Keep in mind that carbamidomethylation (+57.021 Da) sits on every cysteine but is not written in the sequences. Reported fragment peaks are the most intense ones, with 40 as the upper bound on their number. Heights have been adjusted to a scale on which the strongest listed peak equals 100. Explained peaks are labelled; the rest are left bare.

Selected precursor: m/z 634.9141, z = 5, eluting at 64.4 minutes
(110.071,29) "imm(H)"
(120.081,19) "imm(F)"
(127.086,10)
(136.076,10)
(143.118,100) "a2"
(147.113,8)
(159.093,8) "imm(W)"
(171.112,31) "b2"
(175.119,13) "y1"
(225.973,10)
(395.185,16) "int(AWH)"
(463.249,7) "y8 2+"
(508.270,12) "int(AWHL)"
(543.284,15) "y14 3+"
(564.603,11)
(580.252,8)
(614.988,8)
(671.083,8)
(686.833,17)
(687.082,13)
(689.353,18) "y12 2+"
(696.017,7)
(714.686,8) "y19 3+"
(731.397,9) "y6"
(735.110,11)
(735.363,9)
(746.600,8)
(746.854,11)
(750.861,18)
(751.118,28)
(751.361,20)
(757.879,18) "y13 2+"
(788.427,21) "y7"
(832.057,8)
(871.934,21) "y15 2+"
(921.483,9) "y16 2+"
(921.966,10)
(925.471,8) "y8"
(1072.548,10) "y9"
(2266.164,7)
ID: AVAWHLFGM(ox)GNEVDIHSAFFHGNTLLDR - 0.90
PTMs: oxidation on M9
Formula: C144H208N40O40S
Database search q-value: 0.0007
Order not fixed by the main ion series: A1-V2, A3-M9, G10-E12, S17-F19, N23-D27

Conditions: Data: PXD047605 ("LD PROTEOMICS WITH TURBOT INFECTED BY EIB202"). Source organism: Scophthalmus maximus. Sample details: material: liver lipid droplets; time: 48 hours post-injection; treatment: PBS injection (control). Peptides were generated by digestion with trypsin. The instrument was Q Exactive HF, and the fragmentation method was HCD.